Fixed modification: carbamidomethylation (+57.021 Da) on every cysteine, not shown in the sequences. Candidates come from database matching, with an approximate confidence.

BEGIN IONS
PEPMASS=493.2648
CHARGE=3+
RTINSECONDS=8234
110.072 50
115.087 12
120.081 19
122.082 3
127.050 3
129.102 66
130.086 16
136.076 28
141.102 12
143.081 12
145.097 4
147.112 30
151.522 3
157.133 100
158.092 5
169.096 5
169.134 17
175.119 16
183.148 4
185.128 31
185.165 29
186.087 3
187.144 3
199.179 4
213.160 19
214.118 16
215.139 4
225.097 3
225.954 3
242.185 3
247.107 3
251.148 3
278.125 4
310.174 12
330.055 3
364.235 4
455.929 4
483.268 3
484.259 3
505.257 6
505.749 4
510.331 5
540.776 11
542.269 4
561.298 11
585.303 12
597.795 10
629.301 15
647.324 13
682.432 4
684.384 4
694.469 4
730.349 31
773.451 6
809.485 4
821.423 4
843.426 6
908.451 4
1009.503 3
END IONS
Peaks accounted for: 147.112 -> y1, 310.174 -> y2, 585.303 -> y4, 684.384 -> y5, 821.423 -> y6, 908.451 -> y7, 1009.503 -> y8, 505.257 -> y8++, 540.776 -> y9++, 597.795 -> y10++, 647.324 -> y11++, 185.128 -> b2, 129.102 -> y1-H2O, 130.086 -> y1-NH3, 157.133 -> a2, 158.092 -> NA-CO internal, 185.165 -> IV-CO internal, 186.087 -> NA internal, 213.160 -> IV internal, 214.118 -> VN internal, 225.097 -> SH internal, 110.072 -> imm. H, 120.081 -> imm. F, 136.076 -> imm. Y
Ranked matches: {"AIVNATSHVFQYK": "99%"}
Monoisotopic mass: 1476.7725 Da; Matched intensity: 69%; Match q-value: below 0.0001; From protein: Bleomycin hydrolase (TRIADDRAFT_28626, B3S4M2); Protein positions: 48-60; Measured neutral mass: 1476.773 Da; Order not fixed by the main ion series: A1-I2, F10-Q11

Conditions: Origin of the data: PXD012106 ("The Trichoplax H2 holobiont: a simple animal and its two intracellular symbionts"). The analysed material came from Trichoplax sp. H2. Conditions of this sample: material: whole animals. The sample was digested using trypsin. Instrument: Q Exactive, HCD.